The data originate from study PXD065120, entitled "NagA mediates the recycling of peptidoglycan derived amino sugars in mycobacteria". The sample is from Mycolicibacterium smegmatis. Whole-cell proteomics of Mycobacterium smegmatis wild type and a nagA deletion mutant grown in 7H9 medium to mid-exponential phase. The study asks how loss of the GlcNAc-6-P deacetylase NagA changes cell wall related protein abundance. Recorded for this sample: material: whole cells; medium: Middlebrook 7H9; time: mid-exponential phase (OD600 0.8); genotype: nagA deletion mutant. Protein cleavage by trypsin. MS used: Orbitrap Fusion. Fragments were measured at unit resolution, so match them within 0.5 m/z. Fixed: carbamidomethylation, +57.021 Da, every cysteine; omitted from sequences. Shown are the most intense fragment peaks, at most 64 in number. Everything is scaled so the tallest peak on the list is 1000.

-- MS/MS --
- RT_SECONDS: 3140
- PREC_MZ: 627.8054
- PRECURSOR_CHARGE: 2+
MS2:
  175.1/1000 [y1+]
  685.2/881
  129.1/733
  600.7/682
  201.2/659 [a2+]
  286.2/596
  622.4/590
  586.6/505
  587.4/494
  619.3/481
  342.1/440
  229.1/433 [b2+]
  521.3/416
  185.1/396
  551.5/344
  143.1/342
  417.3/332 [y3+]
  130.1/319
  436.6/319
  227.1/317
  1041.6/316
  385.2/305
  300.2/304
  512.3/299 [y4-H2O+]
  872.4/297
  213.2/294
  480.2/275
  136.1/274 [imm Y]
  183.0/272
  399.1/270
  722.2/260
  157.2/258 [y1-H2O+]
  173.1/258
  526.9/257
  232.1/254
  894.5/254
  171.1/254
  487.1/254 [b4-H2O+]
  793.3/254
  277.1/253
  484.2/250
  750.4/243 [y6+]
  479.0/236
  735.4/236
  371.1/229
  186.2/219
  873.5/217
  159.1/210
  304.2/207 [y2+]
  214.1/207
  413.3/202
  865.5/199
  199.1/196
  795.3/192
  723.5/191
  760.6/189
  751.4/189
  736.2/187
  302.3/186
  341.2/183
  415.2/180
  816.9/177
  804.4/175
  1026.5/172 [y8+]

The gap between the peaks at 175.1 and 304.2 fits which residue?
The peaks are 129.1 apart, matching glutamate (E) with residue mass 129.0.

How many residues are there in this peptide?
The peptide has 10 residues.

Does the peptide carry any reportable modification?
Yes, record oxidation on M4.

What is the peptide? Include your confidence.
EVEM[Oxidation]YGLLER 0.99

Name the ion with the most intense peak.
Peak at m/z 175.1, assigned y1+: the last residue (R), charge 1+.

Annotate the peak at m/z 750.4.
The ion observed at m/z 750.4 is y6+. It represents the last 6 residues (YGLLER), charge 1+.